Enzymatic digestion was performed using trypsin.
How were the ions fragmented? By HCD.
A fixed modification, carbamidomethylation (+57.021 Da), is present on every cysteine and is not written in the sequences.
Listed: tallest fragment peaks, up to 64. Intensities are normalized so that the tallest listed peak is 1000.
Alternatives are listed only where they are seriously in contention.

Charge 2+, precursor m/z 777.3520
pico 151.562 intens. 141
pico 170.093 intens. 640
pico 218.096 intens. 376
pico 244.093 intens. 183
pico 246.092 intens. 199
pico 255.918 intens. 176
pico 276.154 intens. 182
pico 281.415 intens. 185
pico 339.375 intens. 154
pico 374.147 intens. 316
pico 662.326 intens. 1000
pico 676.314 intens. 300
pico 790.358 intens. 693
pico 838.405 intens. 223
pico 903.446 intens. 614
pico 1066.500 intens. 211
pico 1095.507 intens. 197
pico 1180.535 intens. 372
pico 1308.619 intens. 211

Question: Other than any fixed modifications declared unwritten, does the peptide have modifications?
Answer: No modification to report.

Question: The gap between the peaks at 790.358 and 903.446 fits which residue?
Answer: Gap: 113.088 | Match: leucine or isoleucine (L/I) | Residue mass: 113.084

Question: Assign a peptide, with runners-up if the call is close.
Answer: NMQNYLNADDVEK
Match confidence: 0.99

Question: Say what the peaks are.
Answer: 790.358 (y_7); 903.446 (y_8); 218.096 (a_2); 1180.535 (y_10); 374.147 (b_3); 676.314 (y_6); 1308.619 (y_11); 1066.500 (y_9); 246.092 (b_2); 276.154 (y_2)